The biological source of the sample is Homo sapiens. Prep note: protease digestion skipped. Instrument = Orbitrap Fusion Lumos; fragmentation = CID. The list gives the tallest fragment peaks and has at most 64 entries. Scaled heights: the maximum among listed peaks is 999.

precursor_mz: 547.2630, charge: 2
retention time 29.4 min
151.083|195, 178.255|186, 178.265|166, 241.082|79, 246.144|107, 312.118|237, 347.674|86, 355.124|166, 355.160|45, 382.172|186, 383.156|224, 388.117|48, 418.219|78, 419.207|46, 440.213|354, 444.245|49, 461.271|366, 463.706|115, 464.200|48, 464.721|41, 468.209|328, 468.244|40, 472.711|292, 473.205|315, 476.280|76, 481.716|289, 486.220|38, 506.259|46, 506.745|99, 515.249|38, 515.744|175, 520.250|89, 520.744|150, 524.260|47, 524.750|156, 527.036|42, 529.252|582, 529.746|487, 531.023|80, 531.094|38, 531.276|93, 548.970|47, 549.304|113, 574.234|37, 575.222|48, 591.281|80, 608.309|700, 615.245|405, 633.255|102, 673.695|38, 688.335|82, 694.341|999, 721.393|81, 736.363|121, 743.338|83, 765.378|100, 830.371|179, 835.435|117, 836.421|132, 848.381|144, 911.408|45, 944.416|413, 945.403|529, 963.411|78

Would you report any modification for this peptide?
Yes, the peptide is modified: oxidation on M5.

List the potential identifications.
EENIM(+15.99)KSNI (almost certain, 99%)

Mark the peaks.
{"241.08": "b2-H2O", "246.14": "y2", "355.12": "b3-H2O", "418.22": "y7²⁺", "444.25": "y4-NH3", "461.27": "y4", "468.21": "b4-H2O", "472.71": "b8-H2O²⁺", "473.21": "b8-NH3²⁺", "481.72": "b8²⁺", "486.22": "b4", "591.28": "y5-NH3", "608.31": "y5", "615.25": "b5-H2O", "633.26": "b5", "721.39": "y6", "743.34": "b6-H2O", "830.37": "b7-H2O", "835.44": "y7", "848.38": "b7", "944.42": "b8-H2O", "945.40": "b8-NH3"}

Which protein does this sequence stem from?
Protein FAM50A (FAM50A, Q14320), residues 37 to 45.

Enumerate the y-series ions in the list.
y2, y4, y5, y6 and y7.

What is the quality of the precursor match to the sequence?
Using the theoretical m/z of 547.2633, one obtains an error of -0.6 ppm.

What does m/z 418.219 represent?
That's y7²⁺ at m/z 418.219, in other words the last 7 residues (NIMKSNI), charge 2+.